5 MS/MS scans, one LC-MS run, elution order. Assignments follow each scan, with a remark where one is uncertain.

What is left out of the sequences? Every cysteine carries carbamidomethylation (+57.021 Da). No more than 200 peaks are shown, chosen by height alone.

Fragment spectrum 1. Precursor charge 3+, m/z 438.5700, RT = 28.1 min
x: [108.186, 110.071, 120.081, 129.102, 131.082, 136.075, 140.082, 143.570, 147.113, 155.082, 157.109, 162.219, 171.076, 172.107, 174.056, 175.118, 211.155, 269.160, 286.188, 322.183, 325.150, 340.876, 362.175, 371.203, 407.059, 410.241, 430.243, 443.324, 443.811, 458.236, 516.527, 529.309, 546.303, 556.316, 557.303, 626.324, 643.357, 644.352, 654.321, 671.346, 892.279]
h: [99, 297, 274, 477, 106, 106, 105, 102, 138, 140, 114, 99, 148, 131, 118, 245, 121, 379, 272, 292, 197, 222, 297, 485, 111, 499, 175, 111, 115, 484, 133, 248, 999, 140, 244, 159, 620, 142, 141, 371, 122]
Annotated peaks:
120.08 → b_2-NH3^2+
136.08 → Imm-Y
172.11 → y_1-NH3
269.16 → y_2-NH3
286.19 → y_2
322.18 → y_5^2+
371.20 → b_3
430.24 → a_4
458.24 → b_4
529.31 → a_5
546.30 → y_4
557.30 → b_5
626.32 → y_5-NH3
643.36 → y_5
654.32 → b_6-NH3
671.35 → b_6
Leading candidate: RVDSVNPPYPR(me)
Conf.: medium

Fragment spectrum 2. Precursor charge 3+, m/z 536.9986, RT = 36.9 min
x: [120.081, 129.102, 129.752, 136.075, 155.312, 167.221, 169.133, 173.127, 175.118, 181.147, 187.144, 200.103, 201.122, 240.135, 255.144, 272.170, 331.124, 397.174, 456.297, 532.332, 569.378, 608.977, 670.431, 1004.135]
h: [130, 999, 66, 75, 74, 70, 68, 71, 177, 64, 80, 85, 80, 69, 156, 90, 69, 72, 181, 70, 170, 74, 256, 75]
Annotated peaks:
175.12 → y_1
255.14 → y_2-NH3
272.17 → y_2
456.30 → y_4
569.38 → y_5
670.43 → y_6
Leading candidate: KAQLN(deam)GVVKTIALPR
Conf.: fairly high
Formula: C72H129N21O20; Error: +1.1 ppm; Share of listed intensity explained: 31%; Cleavages seen: 5 of 14; Order taken from the database: K1-K9, A12-L13

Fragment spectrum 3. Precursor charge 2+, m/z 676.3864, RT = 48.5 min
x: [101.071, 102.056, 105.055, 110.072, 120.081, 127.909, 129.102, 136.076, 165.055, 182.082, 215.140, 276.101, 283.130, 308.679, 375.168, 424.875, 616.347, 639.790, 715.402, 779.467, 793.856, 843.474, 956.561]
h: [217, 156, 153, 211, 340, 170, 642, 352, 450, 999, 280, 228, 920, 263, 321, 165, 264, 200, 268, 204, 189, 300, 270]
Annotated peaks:
101.07 → Imm-Q
136.08 → Imm-Y
182.08 → y_1
215.14 → IT internal
276.10 → GAM(ox) internal
283.13 → y_2
308.68 → b_6^2+
375.17 → M(ox)VQ internal
616.35 → b_6
843.47 → b_8
956.56 → b_9
Leading candidate: KIVGAM(ox)VQIITY
Conf.: fairly high
Formula: C62H106N14O17S; Error: +0.1 ppm; Share of listed intensity explained: 58%; Cleavages seen: 5 of 11; Order taken from the database: K1-M6, V7-Q8

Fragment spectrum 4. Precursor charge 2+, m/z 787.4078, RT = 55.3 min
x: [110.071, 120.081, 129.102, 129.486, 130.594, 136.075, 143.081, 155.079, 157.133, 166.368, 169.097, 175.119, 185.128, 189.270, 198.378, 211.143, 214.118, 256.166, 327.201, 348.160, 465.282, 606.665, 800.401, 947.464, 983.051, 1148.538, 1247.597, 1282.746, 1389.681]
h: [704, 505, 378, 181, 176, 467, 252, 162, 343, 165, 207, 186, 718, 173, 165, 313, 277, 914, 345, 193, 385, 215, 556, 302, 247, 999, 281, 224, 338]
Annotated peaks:
120.08 → Imm-F
136.08 → Imm-Y
143.08 → AA internal
157.13 → a_2
175.12 → y_1
185.13 → b_2
214.12 → AAA internal
256.17 → b_3
327.20 → b_4
800.40 → y_6
947.46 → y_7
1148.54 → y_9
1247.60 → y_10
1389.68 → y_12
Leading candidate: LAAAVSNFGYD(me)LYR
Conf.: low
Next best: LAAAVSNFGYDLYR(me) (very low)

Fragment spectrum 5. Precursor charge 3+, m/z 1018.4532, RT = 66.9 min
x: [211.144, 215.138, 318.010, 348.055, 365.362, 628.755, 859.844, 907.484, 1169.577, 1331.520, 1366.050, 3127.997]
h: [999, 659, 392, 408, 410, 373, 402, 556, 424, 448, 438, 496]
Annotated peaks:
211.14 → b_2
907.48 → y_7
1331.52 → b_12
Leading candidate: LPLPYGDDDDDDLSEEDLEFAEHYLK
Conf.: low

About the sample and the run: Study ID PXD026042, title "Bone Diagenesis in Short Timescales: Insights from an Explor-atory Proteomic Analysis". The sample under study is from Rattus rattus. The sample: material: limb bone; extract: acid-insoluble guanidine hydrochloride extract. The protein sample was treated with trypsin for digestion. Acquisition instrument: Q Exactive HF.